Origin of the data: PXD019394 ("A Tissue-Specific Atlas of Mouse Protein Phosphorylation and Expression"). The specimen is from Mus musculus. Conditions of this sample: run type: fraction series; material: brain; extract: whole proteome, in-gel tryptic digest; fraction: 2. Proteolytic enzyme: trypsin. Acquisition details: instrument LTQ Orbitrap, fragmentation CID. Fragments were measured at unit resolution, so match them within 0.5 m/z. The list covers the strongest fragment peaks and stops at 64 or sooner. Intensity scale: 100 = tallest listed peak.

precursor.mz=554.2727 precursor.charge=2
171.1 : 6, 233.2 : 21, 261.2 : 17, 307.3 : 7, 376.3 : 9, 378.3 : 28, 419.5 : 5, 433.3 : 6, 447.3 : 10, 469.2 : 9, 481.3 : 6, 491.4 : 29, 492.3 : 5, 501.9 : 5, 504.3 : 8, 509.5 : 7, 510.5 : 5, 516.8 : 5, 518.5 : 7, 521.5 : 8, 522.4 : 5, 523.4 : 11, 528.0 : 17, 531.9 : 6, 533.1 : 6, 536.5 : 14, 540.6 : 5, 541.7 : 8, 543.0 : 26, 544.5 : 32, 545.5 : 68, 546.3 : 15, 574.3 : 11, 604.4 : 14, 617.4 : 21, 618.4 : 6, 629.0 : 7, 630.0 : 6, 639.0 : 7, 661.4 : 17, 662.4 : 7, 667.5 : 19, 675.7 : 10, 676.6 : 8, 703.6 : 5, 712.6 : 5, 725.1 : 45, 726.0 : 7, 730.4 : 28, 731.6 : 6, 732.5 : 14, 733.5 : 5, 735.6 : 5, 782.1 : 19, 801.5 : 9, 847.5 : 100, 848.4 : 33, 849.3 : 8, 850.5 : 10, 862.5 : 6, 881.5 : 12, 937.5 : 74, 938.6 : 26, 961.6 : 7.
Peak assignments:
| m/z | ion |
|---|---|
| 433.3 | y3 +EER |
| 546.3 | y4 +L |
| 661.4 | y5 +D |
| 732.5 | y6 +A |
| 847.5 | y7 +D |
| 261.2 | b2 +FL |
| 376.3 | b3 +D |
| 447.3 | b4 +A |
| 233.2 | a2 |
| 545.5 | precursor-H2O++ |
| 662.4 | y5 isotope |
| 733.5 | y6 isotope |
| 848.4 | y7 isotope |
Candidate peptides:
1. FLDADLEER	fairly high
Mods: none
Calculated monoisotopic mass: 1106.5244 Da
Error: +5.8 ppm
Matched intensity: 33%
Bond coverage: 5 of 8
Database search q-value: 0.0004
Source protein: Protein DOP1B (Dop1b, Q3UHQ6)
Residues: 348-356